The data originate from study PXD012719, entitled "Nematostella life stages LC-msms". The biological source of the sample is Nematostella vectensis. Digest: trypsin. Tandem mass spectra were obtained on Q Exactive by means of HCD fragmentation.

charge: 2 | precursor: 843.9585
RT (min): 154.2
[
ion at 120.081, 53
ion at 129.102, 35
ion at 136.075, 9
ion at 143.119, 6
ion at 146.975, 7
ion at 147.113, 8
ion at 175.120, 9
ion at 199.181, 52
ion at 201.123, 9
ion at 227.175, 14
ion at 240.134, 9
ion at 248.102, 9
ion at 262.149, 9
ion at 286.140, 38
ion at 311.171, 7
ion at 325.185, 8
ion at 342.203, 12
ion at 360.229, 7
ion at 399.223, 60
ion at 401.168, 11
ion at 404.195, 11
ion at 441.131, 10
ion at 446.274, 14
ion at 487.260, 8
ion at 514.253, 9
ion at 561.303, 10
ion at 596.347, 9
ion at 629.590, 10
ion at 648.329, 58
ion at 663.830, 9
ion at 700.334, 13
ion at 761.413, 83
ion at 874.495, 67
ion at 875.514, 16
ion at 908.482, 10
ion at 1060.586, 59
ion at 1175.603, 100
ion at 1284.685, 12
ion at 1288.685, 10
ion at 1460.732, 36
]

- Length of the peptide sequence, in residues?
  A total of 15 residues.

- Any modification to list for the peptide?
  No, nothing to report.

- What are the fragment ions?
  y1: 175.120
a2: 199.181
internal-IS: 201.123
b2: 227.175
y2: 262.149
internal-LDG: 286.140
b3: 342.203
b4: 399.223
internal-DGID: 401.168
y4: 446.274
y5: 561.303
y6: 648.329
y7: 761.413
y8: 874.495
b8-H2O: 908.482
y9: 1060.586
y10: 1175.603
y11: 1288.685
y13: 1460.732

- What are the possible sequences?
  * LLDGIDWIISDIASR, probability 99%